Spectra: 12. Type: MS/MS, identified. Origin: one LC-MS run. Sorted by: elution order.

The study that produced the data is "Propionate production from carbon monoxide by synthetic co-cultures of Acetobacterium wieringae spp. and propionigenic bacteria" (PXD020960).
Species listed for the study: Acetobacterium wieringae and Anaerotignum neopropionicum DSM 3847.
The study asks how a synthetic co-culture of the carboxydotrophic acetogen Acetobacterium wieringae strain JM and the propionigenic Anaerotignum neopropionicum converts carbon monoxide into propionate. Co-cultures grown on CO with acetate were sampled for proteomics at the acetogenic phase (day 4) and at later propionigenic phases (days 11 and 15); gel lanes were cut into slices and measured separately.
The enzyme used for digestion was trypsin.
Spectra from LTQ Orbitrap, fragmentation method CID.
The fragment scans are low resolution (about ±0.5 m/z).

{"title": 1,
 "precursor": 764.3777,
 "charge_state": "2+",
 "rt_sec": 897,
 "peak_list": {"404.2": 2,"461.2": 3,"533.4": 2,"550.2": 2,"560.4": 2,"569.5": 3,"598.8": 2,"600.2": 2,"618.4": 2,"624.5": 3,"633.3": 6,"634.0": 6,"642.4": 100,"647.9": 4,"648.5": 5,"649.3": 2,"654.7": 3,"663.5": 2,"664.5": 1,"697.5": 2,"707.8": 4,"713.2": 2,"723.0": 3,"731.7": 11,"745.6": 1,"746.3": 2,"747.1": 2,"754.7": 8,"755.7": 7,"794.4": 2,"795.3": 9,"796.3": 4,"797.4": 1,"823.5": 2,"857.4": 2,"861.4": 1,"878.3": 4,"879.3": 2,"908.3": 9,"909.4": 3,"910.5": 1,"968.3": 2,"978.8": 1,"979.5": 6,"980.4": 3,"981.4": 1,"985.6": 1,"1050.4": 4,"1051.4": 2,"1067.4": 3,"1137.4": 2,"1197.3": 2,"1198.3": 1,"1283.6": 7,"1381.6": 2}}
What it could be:
  LMPSNQC[Carbamidomethyl]HVTNVK [99%]
Peaks accounted for: 642.4 [y11^2+]; 1283.6 [y11]; 1050.4 [b9-NH3]; 707.8 [y12^2+]; 1067.4 [b9]; 461.2 [y4]; 550.2 [y9^2+]; 857.4 [y7]; 968.3 [b8]; 1051.4 [b9-NH3 isotope]

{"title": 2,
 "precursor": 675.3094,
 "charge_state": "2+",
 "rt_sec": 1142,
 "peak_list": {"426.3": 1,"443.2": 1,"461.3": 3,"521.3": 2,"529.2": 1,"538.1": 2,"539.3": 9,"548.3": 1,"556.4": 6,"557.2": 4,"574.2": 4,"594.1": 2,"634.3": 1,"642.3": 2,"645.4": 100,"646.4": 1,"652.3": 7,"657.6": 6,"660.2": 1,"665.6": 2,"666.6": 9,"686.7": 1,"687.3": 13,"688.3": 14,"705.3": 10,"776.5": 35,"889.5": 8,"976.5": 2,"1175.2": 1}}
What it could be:
  GSDNSLMPSGGATR [99%]
Peaks accounted for: 645.4 [y7]; 776.5 [y8]; 688.3 [b7-NH3]; 687.3 [b7-H2O]; 705.3 [b7]; 666.6 [p-H2O^2+]; 889.5 [y9]; 556.4 [b6-H2O]; 976.5 [y10]; 548.3 [y6]; 646.4 [y7 isotope]

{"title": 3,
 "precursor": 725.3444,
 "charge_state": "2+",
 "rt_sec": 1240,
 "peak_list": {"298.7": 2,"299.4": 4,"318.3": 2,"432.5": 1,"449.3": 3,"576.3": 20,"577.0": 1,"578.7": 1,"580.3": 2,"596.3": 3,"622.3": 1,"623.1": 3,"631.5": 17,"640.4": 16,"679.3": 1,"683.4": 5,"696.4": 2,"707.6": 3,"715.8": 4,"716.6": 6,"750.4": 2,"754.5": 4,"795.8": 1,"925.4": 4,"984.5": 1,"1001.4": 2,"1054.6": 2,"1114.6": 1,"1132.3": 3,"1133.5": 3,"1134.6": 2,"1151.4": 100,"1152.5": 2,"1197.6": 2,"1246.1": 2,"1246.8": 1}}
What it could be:
  VAQPEGNASFMNGK [99%]
Peaks accounted for: 1151.4 [y11]; 576.3 [y11^2+]; 631.5 [y12-H2O^2+]; 640.4 [y12^2+]; 683.4 [y6]; 299.4 [b3]; 925.4 [y9]; 754.5 [y7]; 449.3 [y4]; 1133.5 [y11-H2O]; 1132.3 [b11]; 596.3 [y5]; 1001.4 [b10]; 1152.5 [y11 isotope]; 696.4 [b7]

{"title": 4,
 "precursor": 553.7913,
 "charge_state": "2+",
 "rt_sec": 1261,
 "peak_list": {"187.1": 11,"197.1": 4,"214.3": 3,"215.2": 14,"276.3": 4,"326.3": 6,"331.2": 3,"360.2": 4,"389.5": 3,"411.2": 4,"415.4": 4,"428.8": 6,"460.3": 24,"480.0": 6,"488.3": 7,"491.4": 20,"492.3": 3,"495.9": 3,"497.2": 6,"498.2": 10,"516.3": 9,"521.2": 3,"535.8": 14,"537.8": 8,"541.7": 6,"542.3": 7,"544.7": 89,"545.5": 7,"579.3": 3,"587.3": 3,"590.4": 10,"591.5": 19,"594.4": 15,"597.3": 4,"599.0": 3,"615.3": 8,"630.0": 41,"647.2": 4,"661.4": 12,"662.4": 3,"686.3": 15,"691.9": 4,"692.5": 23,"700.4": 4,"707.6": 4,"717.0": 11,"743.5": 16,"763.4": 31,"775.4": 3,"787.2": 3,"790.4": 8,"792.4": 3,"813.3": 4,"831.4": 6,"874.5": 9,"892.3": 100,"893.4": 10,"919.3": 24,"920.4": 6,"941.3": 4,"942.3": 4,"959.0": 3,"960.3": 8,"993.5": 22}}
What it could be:
  ITEATMAIEK [99%]
Peaks accounted for: 892.3 [y8]; 544.7 [p-H2O^2+]; 763.4 [y7]; 460.3 [y4]; 692.5 [y6]; 993.5 [y9]; 591.5 [y5]; 215.2 [b2]; 187.1 [a2]; 893.4 [y8 isotope]; 498.2 [b5-H2O]; 874.5 [y8-H2O]; 516.3 [b5]; 831.4 [b8]; 497.2 [y9^2+]; 326.3 [b3-H2O]; 276.3 [y2]; 647.2 [b6]; 700.4 [b7-H2O]; 197.1 [b2-H2O]

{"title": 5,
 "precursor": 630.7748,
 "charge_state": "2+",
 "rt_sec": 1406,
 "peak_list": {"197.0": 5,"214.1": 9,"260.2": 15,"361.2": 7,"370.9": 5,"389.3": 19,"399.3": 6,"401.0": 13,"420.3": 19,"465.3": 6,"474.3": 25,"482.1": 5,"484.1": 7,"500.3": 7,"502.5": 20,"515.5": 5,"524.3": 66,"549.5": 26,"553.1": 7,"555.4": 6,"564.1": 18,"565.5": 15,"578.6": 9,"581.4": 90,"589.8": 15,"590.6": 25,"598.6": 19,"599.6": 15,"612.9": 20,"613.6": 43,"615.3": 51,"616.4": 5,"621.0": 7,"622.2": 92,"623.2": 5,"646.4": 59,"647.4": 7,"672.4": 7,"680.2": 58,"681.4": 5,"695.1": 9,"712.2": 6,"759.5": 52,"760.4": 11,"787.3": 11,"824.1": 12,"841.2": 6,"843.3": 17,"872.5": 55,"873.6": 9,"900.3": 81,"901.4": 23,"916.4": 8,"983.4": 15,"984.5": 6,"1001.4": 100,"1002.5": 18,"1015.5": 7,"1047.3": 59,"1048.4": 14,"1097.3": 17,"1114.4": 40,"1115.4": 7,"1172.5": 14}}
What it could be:
  VNM[Oxidation]GYMEC[Carbamidomethyl]LK [99%]
Peaks accounted for: 1001.4 [b8]; 622.2 [p-H2O^2+]; 581.4 [b5 or y9^2+]; 900.3 [y7]; 524.3 [y8^2+]; 1047.3 [y8]; 680.2 [y5]; 1114.4 [b9]; 549.5 [y4]; 901.4 [y7 isotope]; 420.3 [y3]; 1002.5 [b8 isotope]; 1097.3 [b9-NH3]; 843.3 [y6]; 983.4 [b8-H2O]; 260.2 [y2]; 1048.4 [y8 isotope]; 401.0 [b4-NH3]; 214.1 [b2]; 361.2 [b3]; 1115.4 [b9 isotope]; 841.2 [b7]; 984.5 [b8-H2O isotope]; 712.2 [b6]; 197.0 [b2-NH3]; 681.4 [y5 isotope]

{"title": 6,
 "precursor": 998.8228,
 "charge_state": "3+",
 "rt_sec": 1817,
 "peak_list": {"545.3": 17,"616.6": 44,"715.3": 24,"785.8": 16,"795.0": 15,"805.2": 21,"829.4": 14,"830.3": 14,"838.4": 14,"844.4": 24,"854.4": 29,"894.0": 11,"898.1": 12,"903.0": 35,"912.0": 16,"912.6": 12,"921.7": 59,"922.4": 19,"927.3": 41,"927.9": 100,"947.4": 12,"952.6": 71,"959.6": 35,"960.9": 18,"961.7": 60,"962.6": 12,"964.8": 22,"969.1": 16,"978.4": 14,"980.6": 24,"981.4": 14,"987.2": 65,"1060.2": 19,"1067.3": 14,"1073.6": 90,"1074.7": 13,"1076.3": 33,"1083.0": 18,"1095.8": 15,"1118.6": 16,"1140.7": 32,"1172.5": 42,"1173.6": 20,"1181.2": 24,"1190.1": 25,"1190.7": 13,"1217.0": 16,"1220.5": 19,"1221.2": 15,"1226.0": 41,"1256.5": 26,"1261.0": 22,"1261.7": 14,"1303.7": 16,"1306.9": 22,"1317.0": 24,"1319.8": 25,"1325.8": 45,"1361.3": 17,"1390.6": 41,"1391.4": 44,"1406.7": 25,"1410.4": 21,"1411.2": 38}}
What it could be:
  LTPATAHLAAGHDATC[Carbamidomethyl]SFVNDEVAAEAVR [99%]
Peaks accounted for: 1073.6 [y10]; 952.6 [b19-H2O^2+]; 961.7 [b19^2+]; 1325.8 [b26^2+]; 616.6 [y6]; 1172.5 [y11]; 1226.0 [b24^2+]; 927.3 [y17^2+]; 1390.6 [y27^2+]; 959.6 [y9]; 903.0 [b18-H2O^2+]; 1076.3 [b21^2+]; 1140.7 [b22^2+]; 1256.5 [b13 or y24^2+]; 1406.7 [y13]; 1319.8 [y12]; 1190.1 [b23^2+]; 844.4 [y8]; 715.3 [y7 or b15^2+]; 1181.2 [b23-H2O^2+]; 1261.0 [b25^2+]; 1306.9 [y25^2+]; 1173.6 [y11 isotope]; 1060.2 [y20^2+]; 1220.5 [y23^2+]; 545.3 [y5]; 1361.3 [b27^2+]; 912.0 [b18^2+]; 1095.8 [y21^2+]; 795.0 [b16^2+]; 838.4 [b17^2+]; 829.4 [b17-H2O^2+]; 1074.7 [y10 isotope]; 947.4 [b10]

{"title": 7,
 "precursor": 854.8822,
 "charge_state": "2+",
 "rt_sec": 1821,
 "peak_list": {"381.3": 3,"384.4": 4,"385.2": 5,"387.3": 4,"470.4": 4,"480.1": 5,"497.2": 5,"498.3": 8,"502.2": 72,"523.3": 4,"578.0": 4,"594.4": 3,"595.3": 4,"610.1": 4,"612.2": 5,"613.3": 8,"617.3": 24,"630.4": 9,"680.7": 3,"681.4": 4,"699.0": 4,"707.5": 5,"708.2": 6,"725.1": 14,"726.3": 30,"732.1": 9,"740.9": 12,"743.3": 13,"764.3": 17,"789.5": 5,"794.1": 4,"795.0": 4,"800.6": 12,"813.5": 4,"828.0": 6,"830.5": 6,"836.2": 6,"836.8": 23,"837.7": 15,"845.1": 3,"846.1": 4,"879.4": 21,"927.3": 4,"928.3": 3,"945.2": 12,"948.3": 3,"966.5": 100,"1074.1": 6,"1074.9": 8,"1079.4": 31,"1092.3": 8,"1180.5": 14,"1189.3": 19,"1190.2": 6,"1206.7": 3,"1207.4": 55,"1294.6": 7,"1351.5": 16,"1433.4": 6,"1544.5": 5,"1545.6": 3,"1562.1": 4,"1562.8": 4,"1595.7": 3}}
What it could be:
  IDEGNTLSDFDPEEK [99%]
Peaks accounted for: 966.5 [y8]; 502.2 [y4]; 1207.4 [b11]; 1079.4 [y9]; 726.3 [b7-NH3]; 617.3 [y5]; 879.4 [y7]; 1189.3 [b11-H2O]; 764.3 [y6]; 1351.5 [y12]; 1180.5 [y10]; 743.3 [b7]; 945.2 [b9]; 740.9 [y13^2+]; 630.4 [b6]; 732.1 [y13-H2O^2+]; 613.3 [b6-NH3]; 1092.3 [b10]; 1294.6 [y11]; 1190.2 [b11-H2O isotope]; 830.5 [b8]; 1433.4 [b13]; 1544.5 [b14-H2O]; 612.2 [b6-H2O]; 927.3 [b9-H2O]; 1562.8 [b14]; 846.1 [p-H2O^2+]; 813.5 [b8-NH3]; 948.3 [y8-H2O]; 1595.7 [y14]

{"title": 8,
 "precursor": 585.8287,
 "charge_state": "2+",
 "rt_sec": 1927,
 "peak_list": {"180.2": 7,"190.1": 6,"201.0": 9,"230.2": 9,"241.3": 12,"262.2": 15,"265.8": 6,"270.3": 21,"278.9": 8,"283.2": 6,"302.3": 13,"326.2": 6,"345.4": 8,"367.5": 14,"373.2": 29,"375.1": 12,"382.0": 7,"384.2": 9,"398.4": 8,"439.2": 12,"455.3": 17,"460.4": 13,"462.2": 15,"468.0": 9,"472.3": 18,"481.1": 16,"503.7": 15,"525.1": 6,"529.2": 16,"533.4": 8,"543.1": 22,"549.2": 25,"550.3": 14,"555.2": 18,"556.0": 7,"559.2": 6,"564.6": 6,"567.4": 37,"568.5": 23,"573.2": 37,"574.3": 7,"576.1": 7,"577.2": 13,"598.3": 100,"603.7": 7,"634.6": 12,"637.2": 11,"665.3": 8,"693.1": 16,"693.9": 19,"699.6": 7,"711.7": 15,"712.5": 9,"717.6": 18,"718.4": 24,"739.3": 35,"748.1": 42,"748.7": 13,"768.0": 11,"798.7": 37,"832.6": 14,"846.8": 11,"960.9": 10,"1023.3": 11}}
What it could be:
  ASDVSIPNVLR [90%]
Peaks accounted for: 598.3 [y5]; 573.2 [b6]; 798.7 [y7]; 373.2 [b4]; 270.3 [y2-H2O]; 555.2 [b6-H2O]; 711.7 [y6]; 460.4 [b5]; 345.4 [a4]; 556.0 [b6-H2O isotope]; 574.3 [b6 isotope]

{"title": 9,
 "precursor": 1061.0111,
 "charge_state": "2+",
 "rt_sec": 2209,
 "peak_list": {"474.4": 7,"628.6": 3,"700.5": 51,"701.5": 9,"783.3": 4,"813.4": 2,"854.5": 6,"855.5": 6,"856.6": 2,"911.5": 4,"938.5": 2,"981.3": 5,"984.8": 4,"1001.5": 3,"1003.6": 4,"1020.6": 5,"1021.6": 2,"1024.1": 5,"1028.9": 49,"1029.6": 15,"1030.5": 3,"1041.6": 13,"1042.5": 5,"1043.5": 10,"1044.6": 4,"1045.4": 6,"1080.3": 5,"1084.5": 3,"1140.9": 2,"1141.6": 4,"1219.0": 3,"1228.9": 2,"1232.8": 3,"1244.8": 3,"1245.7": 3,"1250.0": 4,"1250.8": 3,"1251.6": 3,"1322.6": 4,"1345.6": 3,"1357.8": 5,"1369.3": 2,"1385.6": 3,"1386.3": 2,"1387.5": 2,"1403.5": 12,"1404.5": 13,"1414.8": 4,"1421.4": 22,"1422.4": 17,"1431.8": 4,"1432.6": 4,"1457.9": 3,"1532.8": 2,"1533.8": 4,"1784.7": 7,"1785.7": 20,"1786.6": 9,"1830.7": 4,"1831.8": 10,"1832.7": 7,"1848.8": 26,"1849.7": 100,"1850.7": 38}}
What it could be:
  DGDTVTTSGFVGNGIPEALDR [99%]
Peaks accounted for: 700.5 [y6]; 1421.4 [b15]; 1422.4 [b15 isotope]; 1041.6 [y10]; 1404.5 [b15-NH3]; 1403.5 [b15-H2O]; 1831.8 [b19]; 701.5 [y6 isotope]; 474.4 [y4]; 1832.7 [b19 isotope]; 1042.5 [y10 isotope]; 981.3 [b10]; 1431.8 [y14]; 1414.8 [y14-NH3]; 1432.6 [y14 isotope]; 1003.6 [y20^2+]; 1251.6 [b13]; 1532.8 [y15]; 813.4 [y7]

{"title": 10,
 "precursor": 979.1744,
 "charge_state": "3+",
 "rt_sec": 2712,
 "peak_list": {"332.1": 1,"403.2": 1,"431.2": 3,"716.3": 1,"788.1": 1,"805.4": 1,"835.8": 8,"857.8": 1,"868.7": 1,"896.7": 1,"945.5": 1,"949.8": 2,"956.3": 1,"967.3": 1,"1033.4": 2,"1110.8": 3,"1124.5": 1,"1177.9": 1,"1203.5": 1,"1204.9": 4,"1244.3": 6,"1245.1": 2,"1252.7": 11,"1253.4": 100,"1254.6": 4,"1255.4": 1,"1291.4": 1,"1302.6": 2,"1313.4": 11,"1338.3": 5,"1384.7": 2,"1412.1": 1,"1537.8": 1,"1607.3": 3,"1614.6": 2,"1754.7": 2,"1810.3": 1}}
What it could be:
  FIAVPSTSGTASEITAFSVITDTQNHIK [90%]
Peaks accounted for: 1253.4 [y24^2+]; 835.8 [y24^3+ or y15-H2O^2+]; 1244.3 [y24-H2O^2+]; 1338.3 [y26^2+]; 1204.9 [y23^2+]; 431.2 [b4]; 1110.8 [y21^2+]

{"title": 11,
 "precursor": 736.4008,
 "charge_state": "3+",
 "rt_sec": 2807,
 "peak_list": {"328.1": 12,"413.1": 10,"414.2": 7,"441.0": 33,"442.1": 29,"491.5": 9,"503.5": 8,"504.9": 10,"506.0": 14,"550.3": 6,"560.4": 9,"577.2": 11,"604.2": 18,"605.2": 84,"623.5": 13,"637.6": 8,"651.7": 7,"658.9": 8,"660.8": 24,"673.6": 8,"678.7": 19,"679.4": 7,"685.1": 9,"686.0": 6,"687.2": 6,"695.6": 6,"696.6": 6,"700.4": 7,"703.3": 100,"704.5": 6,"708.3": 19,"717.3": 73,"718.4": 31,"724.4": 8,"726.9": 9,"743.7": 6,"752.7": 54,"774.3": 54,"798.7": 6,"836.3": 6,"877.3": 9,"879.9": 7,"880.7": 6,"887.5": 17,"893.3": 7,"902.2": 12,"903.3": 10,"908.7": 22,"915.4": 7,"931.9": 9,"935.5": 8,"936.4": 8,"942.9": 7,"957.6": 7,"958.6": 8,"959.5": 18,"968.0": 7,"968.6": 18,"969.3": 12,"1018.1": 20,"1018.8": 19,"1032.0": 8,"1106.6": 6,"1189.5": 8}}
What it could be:
  ELAGSHGLDLITLIAPTSQDR [90%]
Peaks accounted for: 703.3 [y6]; 717.3 [b14^2+]; 752.7 [b15^2+]; 774.3 [y7]; 441.0 [b9^2+]; 660.8 [b13^2+]; 604.2 [b12^2+]; 959.5 [b19^2+]; 887.5 [y8]; 577.2 [b6-H2O]; 1189.5 [b12-H2O]; 704.5 [y6 isotope]; 1106.6 [b11]

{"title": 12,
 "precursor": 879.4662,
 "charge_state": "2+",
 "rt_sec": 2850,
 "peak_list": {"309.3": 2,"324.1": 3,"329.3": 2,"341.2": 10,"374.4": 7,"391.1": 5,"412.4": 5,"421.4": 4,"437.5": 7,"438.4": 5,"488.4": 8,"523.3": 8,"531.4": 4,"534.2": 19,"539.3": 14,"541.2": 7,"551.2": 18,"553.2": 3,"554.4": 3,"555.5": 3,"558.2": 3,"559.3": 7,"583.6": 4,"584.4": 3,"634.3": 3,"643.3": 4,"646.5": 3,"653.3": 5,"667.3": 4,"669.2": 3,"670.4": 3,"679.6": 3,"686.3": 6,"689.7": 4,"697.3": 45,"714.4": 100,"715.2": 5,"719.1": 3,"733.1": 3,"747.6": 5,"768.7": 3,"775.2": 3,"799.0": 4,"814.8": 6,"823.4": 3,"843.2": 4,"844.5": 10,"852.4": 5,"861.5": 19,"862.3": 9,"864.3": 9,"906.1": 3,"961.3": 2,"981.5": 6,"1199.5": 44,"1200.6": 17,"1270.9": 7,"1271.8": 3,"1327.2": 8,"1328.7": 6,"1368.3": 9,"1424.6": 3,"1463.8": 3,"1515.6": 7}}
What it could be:
  GLFLGAPSYYGQIFPK [90%]
Peaks accounted for: 1199.5 [y10]; 1200.6 [y10 isotope]; 488.4 [b5]; 559.3 [b6]; 541.2 [b6-H2O]; 374.4 [y3-NH3]; 852.4 [y7]; 391.1 [y3]; 531.4 [a6]